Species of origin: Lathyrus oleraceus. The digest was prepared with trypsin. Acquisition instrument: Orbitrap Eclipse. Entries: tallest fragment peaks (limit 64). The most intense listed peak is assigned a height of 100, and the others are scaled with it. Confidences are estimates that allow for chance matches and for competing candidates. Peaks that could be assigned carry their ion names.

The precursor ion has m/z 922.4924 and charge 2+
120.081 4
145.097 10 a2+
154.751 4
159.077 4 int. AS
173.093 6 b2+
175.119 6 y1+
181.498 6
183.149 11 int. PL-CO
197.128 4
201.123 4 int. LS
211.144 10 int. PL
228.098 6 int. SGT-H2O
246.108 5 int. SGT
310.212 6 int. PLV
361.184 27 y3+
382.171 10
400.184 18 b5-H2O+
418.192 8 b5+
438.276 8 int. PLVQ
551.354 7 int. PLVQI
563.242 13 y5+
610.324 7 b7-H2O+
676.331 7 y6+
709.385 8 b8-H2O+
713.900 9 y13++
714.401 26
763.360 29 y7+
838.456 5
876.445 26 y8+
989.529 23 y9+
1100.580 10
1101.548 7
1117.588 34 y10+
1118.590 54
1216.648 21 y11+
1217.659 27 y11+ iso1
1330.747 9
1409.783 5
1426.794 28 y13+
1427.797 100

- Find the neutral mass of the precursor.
  (m/z − 1.00728) × 2 = 1842.970 Da.

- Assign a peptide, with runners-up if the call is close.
  TASGTPLVQILSLSDGER (prob. 0.99)

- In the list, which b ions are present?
  b2 and b5.

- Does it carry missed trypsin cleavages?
  Zero missed sites.

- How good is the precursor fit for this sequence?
  The theoretical m/z is 922.4916, which gives an error of +0.8 ppm.

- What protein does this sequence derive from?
  DNA gyrase subunit A, chloroplastic/mitochondrial (KIW84_061240, A0A9D4W3W8, Pisum sativum), residues 672 to 689; it is shared, with other genes numbering 1.